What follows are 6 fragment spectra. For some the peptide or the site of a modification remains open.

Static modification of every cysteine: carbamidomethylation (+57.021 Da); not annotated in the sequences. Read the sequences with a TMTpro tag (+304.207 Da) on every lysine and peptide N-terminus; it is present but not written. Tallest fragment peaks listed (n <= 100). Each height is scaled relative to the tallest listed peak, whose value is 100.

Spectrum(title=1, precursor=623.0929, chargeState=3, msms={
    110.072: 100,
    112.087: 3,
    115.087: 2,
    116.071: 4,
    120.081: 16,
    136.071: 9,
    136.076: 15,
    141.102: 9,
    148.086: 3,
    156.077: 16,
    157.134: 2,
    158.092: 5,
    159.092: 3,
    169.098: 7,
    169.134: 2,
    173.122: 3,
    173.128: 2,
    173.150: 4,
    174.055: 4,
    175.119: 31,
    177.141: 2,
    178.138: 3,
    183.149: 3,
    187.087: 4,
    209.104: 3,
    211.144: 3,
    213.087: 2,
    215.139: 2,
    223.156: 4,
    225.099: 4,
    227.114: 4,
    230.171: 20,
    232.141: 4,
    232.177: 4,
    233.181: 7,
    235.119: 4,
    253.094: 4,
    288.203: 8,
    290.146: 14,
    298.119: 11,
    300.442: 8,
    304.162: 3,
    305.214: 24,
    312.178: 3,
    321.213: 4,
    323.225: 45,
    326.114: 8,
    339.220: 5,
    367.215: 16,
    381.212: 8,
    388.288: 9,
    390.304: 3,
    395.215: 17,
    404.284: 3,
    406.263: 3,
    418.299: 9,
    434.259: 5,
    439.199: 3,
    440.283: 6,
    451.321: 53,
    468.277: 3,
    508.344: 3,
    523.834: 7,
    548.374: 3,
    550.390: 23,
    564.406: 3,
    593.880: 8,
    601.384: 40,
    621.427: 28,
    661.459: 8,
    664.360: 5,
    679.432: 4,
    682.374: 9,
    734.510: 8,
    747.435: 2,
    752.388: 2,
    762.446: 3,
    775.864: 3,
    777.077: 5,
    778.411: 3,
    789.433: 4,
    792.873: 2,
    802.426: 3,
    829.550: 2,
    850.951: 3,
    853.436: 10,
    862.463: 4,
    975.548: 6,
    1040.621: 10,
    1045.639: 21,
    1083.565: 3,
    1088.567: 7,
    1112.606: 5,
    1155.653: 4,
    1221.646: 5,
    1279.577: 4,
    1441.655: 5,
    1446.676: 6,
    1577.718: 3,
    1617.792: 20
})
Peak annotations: -
Peptide: unidentified

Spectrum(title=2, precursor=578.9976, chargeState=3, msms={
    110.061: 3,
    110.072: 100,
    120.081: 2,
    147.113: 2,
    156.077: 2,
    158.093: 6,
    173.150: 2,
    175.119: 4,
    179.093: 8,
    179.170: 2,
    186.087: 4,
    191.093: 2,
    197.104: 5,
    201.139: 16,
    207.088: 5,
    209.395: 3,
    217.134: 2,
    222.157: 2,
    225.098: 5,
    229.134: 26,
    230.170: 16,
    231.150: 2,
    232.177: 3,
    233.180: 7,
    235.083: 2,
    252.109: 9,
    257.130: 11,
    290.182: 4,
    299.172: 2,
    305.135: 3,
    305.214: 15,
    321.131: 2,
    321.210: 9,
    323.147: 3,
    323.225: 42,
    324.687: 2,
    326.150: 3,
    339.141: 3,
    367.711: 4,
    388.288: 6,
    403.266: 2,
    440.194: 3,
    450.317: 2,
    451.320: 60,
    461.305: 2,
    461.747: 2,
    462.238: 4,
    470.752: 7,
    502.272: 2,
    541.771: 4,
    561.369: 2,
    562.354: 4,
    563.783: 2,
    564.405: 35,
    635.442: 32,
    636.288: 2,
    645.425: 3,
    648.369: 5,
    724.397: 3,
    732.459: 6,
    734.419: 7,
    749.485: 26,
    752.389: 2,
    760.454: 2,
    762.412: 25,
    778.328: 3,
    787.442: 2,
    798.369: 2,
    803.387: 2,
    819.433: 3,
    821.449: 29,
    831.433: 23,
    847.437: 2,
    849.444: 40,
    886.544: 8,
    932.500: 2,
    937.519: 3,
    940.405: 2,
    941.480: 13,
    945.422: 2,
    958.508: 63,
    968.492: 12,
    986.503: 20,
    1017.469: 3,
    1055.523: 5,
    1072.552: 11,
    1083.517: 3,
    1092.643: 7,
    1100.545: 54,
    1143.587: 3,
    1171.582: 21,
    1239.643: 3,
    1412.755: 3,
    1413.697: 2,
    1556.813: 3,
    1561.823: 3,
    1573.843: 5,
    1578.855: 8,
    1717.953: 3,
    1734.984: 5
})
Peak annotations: -
Peptide: unassigned

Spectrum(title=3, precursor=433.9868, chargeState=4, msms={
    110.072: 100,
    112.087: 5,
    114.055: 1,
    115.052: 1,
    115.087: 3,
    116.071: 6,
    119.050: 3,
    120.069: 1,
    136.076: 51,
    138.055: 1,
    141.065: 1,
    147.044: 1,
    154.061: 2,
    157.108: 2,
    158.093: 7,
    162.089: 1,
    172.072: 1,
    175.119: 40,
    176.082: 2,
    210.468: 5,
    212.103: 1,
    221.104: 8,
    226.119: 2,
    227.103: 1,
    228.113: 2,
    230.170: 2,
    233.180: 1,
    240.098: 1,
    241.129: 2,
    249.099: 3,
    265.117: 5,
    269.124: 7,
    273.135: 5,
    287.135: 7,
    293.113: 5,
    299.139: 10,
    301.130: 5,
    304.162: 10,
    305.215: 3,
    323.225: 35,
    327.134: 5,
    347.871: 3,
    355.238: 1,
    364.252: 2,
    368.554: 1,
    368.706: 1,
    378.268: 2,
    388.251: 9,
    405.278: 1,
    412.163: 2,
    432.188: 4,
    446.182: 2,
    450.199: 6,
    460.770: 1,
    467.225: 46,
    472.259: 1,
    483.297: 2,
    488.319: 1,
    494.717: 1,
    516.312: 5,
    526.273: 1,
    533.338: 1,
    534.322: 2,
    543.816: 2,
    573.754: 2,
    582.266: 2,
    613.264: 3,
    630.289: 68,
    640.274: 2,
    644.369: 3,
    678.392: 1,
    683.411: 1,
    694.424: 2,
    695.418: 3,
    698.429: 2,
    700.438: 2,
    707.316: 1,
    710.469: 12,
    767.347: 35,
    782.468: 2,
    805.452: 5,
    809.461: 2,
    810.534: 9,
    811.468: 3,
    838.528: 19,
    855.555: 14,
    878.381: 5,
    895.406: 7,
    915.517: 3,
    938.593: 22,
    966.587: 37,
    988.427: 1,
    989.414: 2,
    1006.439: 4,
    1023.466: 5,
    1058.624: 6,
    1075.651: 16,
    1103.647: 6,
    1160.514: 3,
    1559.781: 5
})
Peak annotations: -
Peptide: no confident match

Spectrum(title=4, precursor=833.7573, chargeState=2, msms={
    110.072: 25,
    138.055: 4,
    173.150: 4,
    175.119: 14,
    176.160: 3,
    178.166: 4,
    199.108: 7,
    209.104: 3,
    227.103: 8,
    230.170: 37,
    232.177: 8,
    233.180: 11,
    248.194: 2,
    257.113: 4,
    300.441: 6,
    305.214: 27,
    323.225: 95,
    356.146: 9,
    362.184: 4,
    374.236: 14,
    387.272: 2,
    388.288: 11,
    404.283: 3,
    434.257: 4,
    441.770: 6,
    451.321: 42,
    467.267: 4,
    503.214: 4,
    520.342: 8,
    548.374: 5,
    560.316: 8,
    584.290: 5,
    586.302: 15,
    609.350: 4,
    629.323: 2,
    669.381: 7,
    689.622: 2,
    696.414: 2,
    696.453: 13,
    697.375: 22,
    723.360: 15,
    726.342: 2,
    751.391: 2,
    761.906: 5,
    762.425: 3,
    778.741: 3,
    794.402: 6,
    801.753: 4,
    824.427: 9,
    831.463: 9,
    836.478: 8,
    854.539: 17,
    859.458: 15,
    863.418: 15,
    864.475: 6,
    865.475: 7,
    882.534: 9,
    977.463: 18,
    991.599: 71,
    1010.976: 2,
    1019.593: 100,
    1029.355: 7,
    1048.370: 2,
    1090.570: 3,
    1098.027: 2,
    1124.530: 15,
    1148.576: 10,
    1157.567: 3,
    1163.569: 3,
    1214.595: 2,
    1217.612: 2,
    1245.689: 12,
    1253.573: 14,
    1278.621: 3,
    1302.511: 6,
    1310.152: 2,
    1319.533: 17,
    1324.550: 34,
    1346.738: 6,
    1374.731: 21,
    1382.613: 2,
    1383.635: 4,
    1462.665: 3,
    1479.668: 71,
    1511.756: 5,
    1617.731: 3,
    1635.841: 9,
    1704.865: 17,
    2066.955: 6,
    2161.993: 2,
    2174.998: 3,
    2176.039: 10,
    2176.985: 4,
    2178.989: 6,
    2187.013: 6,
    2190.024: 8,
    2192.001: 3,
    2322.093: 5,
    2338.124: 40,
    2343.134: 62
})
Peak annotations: -
Peptide: unknown

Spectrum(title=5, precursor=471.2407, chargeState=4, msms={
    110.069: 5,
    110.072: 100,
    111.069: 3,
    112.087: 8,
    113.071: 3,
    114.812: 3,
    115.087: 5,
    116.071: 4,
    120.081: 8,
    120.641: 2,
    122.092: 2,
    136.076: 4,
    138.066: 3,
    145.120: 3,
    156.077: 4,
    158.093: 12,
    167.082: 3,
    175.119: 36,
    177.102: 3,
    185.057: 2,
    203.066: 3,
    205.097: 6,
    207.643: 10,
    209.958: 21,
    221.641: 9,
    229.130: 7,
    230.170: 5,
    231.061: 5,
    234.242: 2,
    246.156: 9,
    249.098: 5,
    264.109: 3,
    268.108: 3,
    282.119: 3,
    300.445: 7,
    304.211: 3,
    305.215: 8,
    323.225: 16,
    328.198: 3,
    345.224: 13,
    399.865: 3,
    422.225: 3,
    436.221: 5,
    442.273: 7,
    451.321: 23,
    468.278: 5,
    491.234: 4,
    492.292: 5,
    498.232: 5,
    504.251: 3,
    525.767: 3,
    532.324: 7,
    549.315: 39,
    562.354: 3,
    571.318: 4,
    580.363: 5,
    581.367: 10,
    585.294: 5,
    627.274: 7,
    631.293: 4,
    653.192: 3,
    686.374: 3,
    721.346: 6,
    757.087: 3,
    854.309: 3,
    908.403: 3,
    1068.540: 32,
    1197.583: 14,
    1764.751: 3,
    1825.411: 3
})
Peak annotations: -
Peptide: unassigned

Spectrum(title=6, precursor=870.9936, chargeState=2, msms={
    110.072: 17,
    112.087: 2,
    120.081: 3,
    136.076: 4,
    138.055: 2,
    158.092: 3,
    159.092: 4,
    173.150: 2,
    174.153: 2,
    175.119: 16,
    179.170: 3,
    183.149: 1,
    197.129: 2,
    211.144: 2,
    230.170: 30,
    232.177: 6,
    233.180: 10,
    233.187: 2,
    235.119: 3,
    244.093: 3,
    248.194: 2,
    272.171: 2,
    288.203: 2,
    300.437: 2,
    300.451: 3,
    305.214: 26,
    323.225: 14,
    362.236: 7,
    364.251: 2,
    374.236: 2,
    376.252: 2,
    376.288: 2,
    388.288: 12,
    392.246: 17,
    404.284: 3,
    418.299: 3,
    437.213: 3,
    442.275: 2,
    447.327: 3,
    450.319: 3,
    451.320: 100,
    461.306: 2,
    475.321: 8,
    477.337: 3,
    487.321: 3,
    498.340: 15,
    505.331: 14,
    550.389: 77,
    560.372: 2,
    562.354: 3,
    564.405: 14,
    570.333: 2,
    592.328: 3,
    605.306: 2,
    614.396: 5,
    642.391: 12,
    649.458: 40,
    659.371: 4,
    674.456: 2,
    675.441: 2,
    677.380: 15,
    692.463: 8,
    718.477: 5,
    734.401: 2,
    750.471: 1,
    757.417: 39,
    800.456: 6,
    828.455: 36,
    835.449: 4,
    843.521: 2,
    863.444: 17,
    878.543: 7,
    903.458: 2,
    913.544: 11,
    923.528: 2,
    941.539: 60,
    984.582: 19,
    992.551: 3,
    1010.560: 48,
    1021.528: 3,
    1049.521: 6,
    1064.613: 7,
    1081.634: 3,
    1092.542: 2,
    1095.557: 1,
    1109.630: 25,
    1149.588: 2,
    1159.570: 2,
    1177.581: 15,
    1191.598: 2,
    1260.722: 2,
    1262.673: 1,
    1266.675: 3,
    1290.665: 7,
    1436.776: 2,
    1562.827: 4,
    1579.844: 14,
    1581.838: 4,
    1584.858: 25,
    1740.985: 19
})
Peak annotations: -
Peptide: unidentified

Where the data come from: Taxonomy: Homo sapiens. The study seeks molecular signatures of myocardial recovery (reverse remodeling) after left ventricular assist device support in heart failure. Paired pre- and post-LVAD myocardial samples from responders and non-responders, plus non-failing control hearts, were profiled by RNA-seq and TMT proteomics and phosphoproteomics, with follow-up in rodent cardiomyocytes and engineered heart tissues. The digestion used trypsin. These spectra were measured on Q Exactive HF-X. Where isotope peaks gave a fragment's charge, it was converted to its singly charged m/z.